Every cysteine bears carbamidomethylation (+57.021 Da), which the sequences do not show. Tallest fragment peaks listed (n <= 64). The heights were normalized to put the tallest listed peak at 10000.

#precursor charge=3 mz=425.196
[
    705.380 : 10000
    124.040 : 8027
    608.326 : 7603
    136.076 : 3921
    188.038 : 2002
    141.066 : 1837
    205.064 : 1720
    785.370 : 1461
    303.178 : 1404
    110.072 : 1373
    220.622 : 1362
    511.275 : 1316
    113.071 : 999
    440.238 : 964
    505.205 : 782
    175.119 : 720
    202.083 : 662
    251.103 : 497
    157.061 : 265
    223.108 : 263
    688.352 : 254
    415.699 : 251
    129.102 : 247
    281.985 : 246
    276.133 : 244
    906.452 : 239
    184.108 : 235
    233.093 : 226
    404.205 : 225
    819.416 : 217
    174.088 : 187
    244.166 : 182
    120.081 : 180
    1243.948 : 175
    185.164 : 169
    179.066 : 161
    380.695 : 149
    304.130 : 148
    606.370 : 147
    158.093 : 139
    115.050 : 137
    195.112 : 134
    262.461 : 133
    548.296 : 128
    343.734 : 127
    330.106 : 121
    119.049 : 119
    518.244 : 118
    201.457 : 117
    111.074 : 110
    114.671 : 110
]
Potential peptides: {"GM(+15.99)YSNPPAHGAR": "99%"}
Calculated monoisotopic mass: 1272.5670 Da
Bond coverage: 9 of 11
Residues whose order the peaks leave open: G1-M2, G10-A11
Labelled peaks: {"705.380": "y7", "608.326": "y6", "136.076": "imm(Y)", "141.066": "b2-CH4SO", "205.064": "b2", "303.178": "y3", "110.072": "imm(H)", "220.622": "y4^2", "511.275": "y5", "440.238": "y4", "505.205": "b5-CH4SO", "175.119": "y1", "202.083": "SN internal", "251.103": "YS internal", "223.108": "YS-CO internal", "688.352": "y7-NH3", "906.452": "y9", "233.093": "YS-H2O internal", "819.416": "y8", "174.088": "SN-CO internal", "304.130": "b3-CH4SO", "158.093": "y1-NH3", "195.112": "PP internal", "111.074": "imm(H) M+1"}

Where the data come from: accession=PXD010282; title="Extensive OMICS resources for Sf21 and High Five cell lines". Species listed for the study: Spodoptera frugiperda and Trichoplusia ni. The proteins were cleaved with trypsin. The peak lists were processed by MaxQuant, which moves fragments of known charge to their 1+ m/z.